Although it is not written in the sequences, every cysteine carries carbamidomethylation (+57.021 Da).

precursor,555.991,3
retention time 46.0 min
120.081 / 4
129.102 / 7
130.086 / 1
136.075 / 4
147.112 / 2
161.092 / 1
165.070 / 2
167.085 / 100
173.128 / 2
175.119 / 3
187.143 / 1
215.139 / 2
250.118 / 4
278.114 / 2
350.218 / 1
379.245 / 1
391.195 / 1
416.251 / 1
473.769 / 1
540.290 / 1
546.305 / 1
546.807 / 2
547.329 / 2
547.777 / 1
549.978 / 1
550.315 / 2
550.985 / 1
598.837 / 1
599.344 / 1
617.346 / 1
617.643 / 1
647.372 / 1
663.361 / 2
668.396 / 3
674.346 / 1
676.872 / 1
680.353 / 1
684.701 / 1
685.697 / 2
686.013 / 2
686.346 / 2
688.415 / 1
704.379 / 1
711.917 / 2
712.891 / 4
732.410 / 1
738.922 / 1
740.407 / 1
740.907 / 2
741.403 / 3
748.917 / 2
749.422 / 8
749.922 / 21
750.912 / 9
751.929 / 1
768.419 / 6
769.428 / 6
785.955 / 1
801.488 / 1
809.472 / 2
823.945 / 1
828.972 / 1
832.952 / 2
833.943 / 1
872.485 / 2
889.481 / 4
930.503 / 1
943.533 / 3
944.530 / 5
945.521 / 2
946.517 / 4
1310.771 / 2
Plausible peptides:
#1 KLVEHLHNFILFR	good, 90%
Elemental formula: C80H124N22O17; Monoisotopic mass: 1664.9515 Da; Bond coverage: 7 of 12; Species: Homo sapiens
Matched peaks: {"imm. F": 120.08, "y1": 175.12, "y7(2+)": 473.77, "prec-H2O(3+)": 549.98, "prec-NH3(3+)": 550.32, "y9(2+)": 598.84, "y9(2+) M+1": 599.34, "y10(2+)": 663.36, "y11-NH3(2+)": 704.38, "y11(2+)": 712.89, "y12(2+)": 769.43, "y6": 809.47, "y7": 946.52}

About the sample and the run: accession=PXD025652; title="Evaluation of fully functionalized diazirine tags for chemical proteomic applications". The sample was obtained from Homo sapiens. Click to biotin-azide, streptavidin enrichment, on-bead trypsin digestion, TMT10 labeling, high-pH fractionation, nanoLC on Orbitrap Fusion Lumos with MS3 quantification. Digestion was done with trypsin. Measured on Orbitrap Fusion Lumos (HCD).